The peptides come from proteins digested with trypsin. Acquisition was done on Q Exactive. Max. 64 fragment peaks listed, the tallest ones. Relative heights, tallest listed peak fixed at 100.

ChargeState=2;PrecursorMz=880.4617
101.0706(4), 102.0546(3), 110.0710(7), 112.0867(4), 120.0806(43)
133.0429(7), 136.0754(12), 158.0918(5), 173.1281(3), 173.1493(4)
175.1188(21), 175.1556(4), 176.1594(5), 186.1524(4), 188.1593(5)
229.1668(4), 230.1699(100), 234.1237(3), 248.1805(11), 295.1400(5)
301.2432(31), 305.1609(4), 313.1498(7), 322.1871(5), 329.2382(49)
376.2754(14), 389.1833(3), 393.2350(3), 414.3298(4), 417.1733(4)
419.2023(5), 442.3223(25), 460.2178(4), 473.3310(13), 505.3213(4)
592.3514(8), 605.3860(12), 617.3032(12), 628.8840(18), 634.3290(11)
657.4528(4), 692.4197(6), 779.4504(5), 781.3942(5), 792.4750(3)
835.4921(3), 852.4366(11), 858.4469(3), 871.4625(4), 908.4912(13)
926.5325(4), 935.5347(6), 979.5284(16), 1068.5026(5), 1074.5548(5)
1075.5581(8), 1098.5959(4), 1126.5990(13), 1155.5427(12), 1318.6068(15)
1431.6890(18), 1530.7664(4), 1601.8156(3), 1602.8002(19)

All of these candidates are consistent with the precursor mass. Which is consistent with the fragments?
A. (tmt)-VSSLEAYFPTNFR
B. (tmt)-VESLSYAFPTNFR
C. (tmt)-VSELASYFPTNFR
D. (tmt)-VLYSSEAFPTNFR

(tmt)-VLYSSEAFPTNFR, choice D. b and y ions matched: 8 for A, 10 for B, 8 for C and 17 for D.

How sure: almost certain, 99%
Peak identities: [(102.0546, "imm. E"), (112.0867, "imm. R-NH3"), (120.0806, "imm. F"), (136.0754, "imm. Y"), (158.0918, "y1-NH3"), (175.1188, "y1"), (230.1699, "tag ion"), (295.1400, "int(PTN-H2O)"), (301.2432, "a1"), (305.1609, "y2-NH3"), (313.1498, "int(PTN)"), (322.1871, "y2"), (329.2382, "b1"), (414.3298, "a2"), (419.2023, "y3-NH3"), (442.3223, "b2"), (460.2178, "int(FPTN)"), (605.3860, "b3"), (617.3032, "y5-NH3"), (634.3290, "y5"), (692.4197, "b4"), (779.4504, "b5"), (781.3942, "y6"), (852.4366, "y7"), (871.4625, "prec-H2O^2"), (908.4912, "b6"), (979.5284, "b7"), (1068.5026, "y9"), (1098.5959, "a8"), (1126.5990, "b8"), (1155.5427, "y10"), (1318.6068, "y11"), (1431.6890, "y12")]